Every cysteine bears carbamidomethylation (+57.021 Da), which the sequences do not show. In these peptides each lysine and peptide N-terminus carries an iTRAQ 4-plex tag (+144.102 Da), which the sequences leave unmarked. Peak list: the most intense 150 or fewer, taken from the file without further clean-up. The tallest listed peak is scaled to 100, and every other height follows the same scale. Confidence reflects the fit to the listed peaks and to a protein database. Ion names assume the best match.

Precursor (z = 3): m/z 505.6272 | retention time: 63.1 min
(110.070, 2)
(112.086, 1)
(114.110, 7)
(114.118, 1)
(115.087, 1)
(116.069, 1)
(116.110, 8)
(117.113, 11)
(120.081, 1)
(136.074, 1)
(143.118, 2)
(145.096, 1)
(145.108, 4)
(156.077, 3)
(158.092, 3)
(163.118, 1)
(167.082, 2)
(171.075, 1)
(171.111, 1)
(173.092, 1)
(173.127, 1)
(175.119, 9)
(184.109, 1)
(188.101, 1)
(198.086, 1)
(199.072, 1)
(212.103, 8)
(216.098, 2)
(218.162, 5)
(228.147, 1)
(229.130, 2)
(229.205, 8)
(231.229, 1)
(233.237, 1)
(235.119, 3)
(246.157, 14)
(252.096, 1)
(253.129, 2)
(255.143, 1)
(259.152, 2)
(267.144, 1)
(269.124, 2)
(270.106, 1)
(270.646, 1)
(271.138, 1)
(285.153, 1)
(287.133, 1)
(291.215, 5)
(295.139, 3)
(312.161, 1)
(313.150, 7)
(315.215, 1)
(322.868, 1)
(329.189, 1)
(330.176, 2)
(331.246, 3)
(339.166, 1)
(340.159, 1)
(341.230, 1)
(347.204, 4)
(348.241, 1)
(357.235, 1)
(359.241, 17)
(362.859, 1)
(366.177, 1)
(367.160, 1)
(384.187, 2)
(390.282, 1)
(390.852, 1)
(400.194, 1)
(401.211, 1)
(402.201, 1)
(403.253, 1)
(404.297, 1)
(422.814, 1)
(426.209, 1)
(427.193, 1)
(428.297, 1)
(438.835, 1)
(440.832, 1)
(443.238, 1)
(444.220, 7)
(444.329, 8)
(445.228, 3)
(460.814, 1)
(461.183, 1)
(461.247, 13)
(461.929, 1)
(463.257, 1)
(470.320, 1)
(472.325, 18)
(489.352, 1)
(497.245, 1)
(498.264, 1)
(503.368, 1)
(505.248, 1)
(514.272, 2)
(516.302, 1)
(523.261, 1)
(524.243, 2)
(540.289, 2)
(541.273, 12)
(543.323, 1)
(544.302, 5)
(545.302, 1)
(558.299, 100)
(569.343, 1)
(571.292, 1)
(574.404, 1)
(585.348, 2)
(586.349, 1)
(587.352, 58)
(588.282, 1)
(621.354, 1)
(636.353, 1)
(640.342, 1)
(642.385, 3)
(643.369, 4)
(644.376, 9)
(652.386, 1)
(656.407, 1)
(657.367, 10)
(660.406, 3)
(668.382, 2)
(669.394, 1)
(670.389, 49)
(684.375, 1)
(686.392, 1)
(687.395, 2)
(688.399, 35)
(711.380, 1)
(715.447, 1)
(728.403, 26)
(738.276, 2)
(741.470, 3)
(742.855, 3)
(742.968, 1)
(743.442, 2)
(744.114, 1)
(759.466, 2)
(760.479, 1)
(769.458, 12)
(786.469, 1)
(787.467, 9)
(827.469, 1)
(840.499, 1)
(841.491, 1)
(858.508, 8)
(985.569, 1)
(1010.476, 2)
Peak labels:
175.12,y1
347.20,y3
461.25,y4
558.30,y5
657.37,y6
329.19,y6 2+
728.40,y7
827.47,y8
246.16,b1
359.24,b2
472.33,b3
587.35,b4
688.40,b5
787.47,b6
858.51,b7
158.09,y1-NH3
228.15,y2-H2O
229.13,y2-NH3
330.18,y3-NH3
443.24,y4-H2O
444.22,y4-NH3
540.29,y5-H2O
541.27,y5-NH3
270.65,y5-H2O 2+
271.14,y5-NH3 2+
640.34,y6-NH3
711.38,y7-NH3
341.23,b2-H2O
569.34,b4-H2O
670.39,b5-H2O
769.46,b6-H2O
840.50,b7-H2O
218.16,a1
331.25,a2
444.33,a3
660.41,a5
143.12,internal-VA-CO
145.10,internal-TA-CO
171.11,internal-VA
173.09,internal-TA
184.11,internal-PN-CO
188.10,internal-NT-CO
198.09,internal-NT-H2O
212.10,internal-PN
216.10,internal-NT
269.12,internal-NTA-H2O
287.13,internal-NTA
295.14,internal-PNT-H2O
313.15,internal-PNT
384.19,internal-PNTA
112.09,R-NH3 immonium
145.11,whole tag
114.11,reporter
114.12,reporter
116.11,reporter
117.11,reporter
445.23,y4-NH3 13C
Top candidate: TLLDTVAVPNTAR (99%)
PTMs: only the fixed ones
Molecular formula: C63[13C]3H115N18[15N]O21
Precursor error: +0.8 ppm
Matched intensity: 79%
Bond coverage: 11 of 12
Measured neutral mass: 1513.860 Da
Stretches of unproven order: T11-A12

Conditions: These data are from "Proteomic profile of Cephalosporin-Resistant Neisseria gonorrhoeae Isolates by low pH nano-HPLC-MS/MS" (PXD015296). Source species: Neisseria gonorrhoeae. Experimental condition: material: cells; medium: GC agar; time: 20 h growth; extract: whole-cell lysate, tryptic peptides; itraq channels: reference strain ATCC 49226 (114) and three cephalosporin-resistant clinical isolates (115, 116, 117). The digestion used trypsin. What were the spectra measured on? Q Exactive.